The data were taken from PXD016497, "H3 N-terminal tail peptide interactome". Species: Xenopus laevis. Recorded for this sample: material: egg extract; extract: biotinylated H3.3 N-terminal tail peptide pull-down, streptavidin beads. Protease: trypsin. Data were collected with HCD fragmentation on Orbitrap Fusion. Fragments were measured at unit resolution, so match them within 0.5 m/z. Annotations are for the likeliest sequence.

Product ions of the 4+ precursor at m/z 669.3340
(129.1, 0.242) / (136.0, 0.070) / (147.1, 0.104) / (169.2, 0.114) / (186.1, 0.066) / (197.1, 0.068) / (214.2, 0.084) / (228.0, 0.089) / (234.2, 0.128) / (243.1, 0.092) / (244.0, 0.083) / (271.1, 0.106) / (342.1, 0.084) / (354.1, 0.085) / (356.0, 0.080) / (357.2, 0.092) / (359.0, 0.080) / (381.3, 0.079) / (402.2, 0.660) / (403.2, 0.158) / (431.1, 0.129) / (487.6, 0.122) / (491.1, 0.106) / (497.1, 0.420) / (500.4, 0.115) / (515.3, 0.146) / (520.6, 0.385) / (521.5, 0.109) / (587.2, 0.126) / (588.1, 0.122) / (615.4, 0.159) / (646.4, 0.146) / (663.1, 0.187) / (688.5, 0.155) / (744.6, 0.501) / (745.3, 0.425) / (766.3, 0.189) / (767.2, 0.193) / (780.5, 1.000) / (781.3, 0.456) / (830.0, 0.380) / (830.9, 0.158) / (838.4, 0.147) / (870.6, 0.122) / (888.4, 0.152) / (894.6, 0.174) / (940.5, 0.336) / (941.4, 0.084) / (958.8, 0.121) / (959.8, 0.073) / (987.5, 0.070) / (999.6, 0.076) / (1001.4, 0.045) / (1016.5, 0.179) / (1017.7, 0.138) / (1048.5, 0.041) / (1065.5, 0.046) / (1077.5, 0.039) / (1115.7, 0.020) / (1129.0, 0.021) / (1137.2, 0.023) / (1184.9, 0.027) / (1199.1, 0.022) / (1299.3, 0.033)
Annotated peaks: 147.1: y1+ +K | 234.2: y2+ +S | 402.2: y4+ +PA | 515.3: y5+ +I | 646.4: y6+ +M | 888.4: y8+ +EI | 1016.5: y9+ +Q | 1115.7: y10+ +V | 214.2: b2+ +GR | 357.2: b7++ | 987.5: b9+ +HH | 587.2: b11++ +GE | 744.6: b15++ | 497.1: b15+++ | 780.5: b16++ +A | 520.6: b16+++ | 830.0: b17++ +V | 958.8: b19++ +QE | 1137.2: b22++ +IMI | 129.1: y1-H2O+ | 999.6: y9-NH3+ | 197.1: b2-NH3+ | 186.1: a2+ | 403.2: y4+ M+1 | 1017.7: y9+ M+1
Possible identities:
1. GRPTPGFHHGEGSGNAVQEIMIPASK (confidence 99%)
PTMs: none | Elemental formula: C115H180N36O36S | Theoretical neutral mass: 2673.3082 Da | Backbone bonds with an ion: 14 of 25 | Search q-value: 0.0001 | Residues the ladder does not order: G1-R2, P3-F7, G10-E11, G12-N15, P23-A24